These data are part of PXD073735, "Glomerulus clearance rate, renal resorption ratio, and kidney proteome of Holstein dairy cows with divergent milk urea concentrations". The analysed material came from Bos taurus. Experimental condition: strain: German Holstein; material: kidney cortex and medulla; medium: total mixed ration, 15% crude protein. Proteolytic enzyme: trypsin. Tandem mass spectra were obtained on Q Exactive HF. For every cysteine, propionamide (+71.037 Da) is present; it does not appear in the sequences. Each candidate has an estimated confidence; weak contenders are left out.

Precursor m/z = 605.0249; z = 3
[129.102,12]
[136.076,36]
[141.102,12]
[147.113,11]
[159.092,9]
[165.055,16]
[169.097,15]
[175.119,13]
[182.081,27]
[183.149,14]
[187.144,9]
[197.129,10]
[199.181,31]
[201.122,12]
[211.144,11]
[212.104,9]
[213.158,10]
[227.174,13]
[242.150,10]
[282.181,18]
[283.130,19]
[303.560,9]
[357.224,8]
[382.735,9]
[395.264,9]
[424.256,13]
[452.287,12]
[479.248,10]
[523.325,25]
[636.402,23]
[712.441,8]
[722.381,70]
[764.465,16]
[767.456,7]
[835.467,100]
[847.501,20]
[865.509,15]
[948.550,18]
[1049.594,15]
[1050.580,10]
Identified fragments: 835.47 = y7; 722.38 = y6; 136.08 = imm(Y); 199.18 = int. LL-CO; 182.08 = y1; 523.33 = b6; 636.40 = b7; 847.50 = b9-H2O; 283.13 = y2; 948.55 = y8; 282.18 = b3; 764.47 = b8; 1049.59 = y9; 169.10 = b2; 865.51 = b9; 183.15 = int. PL-CO; 227.17 = int. LL; 452.29 = b5; 201.12 = int. LS; 141.10 = a2; 211.14 = int. PL; 197.13 = int. PV; 242.15 = int. LQ; 479.25 = y4; 395.26 = b4; 357.22 = int. LSR
Proposed peptide: APLLGALQTLLSRPVTY
Reliability: 99%
Chemical formula: C84H141N21O23; Error: +1.1 ppm; Bond coverage: 13 of 16; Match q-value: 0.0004; Measured neutral mass: 1812.053 Da; Cleavage: one end was not made by the enzyme; Residues the ladder does not order: A1-P2, S12-R13, P14-V15